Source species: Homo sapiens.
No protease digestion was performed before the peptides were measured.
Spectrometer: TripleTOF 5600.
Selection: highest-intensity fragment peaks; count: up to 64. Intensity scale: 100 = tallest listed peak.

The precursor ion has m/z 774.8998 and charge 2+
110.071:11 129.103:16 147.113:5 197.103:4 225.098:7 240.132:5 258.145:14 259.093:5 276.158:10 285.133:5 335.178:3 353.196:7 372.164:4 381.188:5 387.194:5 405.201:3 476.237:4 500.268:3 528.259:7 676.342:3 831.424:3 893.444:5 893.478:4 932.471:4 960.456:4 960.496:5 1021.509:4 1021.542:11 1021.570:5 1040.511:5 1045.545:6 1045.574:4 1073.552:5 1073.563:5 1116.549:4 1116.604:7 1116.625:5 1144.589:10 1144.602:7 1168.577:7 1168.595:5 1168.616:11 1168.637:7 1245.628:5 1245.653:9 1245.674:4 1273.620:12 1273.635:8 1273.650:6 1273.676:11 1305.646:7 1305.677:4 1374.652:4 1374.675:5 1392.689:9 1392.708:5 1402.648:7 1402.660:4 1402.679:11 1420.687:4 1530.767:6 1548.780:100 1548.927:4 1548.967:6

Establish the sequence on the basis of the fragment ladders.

With a charge of 2+, the precursor at m/z 774.8998 amounts to 1547.785 Da as a neutral molecule.

y fragments, read from the C-terminus, starting with one water and one proton (19.018):
y1 147.113: +128.095 = K
y2 276.158: +129.045 = E
y3 405.201: +129.043 = E
y4 476.237: +71.036 = A
y? 1021.542: +545.305 = residues left unassigned
y? 1168.595: +147.053 = F
y? 1305.646: +137.051 = H
y? 1392.689: +87.043 = S
Step from the last y ion to MH+: 156.10 = a gap consistent with R, or G + V

In the b series, reading runs from the N-terminus and begins at a proton (1.007):
b? 381.188: +380.181 = residues left unassigned
b? 528.259: +147.071 = F
b? 831.424: +303.165 = a gap consistent with F + R
b? 960.456: +129.032 = E
b? 1073.552: +113.096 = L/I
b? 1144.589: +71.037 = A
b? 1273.635: +129.046 = E
b? 1402.679: +129.044 = E
Interval from the last b ion to the full peptide (MH+ less H2O): 128.10 = K

Partial sequence: <gap 156.10>SHF<gap 303.165>ELAEEK. Read L as L or I.

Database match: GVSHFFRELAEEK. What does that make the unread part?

- GV: calculated 156.090, observed 156.10
- FR: calculated 303.170, observed 303.165
Its calculated mass is 1547.773 Da, and the precursor gives 1547.785.

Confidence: 0.99
Interpreted peaks:
ion	m/z
y1	147.113
y2	276.158
y3	405.201
y4	476.237
y8	1021.542
y9	1168.595
y10	1305.646
y11	1392.689
b4	381.188
b5	528.259
b7	831.424
b8	960.456
b9	1073.552
b10	1144.589
b11	1273.635
b12	1402.679
y2-H2O	258.145
y3-H2O	387.194
y11-H2O	1374.675
a2	129.103
a4	353.196
a5	500.268
a8	932.471
a9	1045.545
a10	1116.604
a11	1245.628
parent	1548.780
SHF internal	372.164
immonium H	110.071